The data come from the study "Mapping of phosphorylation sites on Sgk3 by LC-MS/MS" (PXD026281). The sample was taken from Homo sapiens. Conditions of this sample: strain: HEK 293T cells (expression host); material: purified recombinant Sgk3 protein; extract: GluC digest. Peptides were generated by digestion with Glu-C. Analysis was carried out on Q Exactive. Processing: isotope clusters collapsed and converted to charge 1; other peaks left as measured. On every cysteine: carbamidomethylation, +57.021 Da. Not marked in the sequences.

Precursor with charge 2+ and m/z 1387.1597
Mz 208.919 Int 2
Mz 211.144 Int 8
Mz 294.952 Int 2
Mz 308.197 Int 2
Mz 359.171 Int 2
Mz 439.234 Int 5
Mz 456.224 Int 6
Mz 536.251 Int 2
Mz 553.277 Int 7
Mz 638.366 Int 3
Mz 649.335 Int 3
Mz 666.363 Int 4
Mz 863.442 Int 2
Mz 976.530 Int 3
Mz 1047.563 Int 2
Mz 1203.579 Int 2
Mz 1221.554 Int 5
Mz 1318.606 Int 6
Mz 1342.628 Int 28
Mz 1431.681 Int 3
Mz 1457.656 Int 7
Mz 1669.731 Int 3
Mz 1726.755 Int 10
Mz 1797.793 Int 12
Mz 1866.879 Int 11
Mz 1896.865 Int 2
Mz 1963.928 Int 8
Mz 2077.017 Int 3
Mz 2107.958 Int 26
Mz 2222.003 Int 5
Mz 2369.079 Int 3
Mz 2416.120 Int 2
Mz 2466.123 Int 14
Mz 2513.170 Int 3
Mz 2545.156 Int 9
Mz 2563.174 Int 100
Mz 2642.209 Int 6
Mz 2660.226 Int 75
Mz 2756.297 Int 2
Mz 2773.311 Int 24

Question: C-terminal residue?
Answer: That is glutamate (E).

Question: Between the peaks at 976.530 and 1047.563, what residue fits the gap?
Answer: Delta = 71.033; match: alanine (A) (residue mass 71.037).

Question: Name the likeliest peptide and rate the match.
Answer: IPPPFNPNVAGPDDIRNFDTAFTEE
Probability correct: 0.99

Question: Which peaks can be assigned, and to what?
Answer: 2563.17 -> y23; 2660.23 -> y24; 1342.63 -> y11; 2107.96 -> y19; 2773.31 -> parent; 2466.12 -> y22; 1797.79 -> y16; 1726.76 -> y15; 2545.16 -> y23-18; 211.14 -> b2; 553.28 -> PPPFN internal; 1457.66 -> y12; 456.22 -> PPFN internal; 2642.21 -> y24-18; 439.23 -> PPPF internal; 2222.00 -> y20; 666.36 -> b6; 638.37 -> a6; 649.34 -> b6-17; 1431.68 -> b14; 2369.08 -> y21; 1669.73 -> y14; 2077.02 -> b19; 976.53 -> b9; 1047.56 -> b10; 1896.87 -> y17; 308.20 -> b3; 359.17 -> PFN internal

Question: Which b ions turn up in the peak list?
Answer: b2, b3, b6, b9, b10, b14 and b19.

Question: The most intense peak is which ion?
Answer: m/z 2563.174 is due to y23, that is, the last 23 residues (PPFNPNVAGPDDIRNFDTAFTEE), charge 1+.

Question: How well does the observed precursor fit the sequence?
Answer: With a calculated m/z of 1387.1588, the error comes to +0.6 ppm.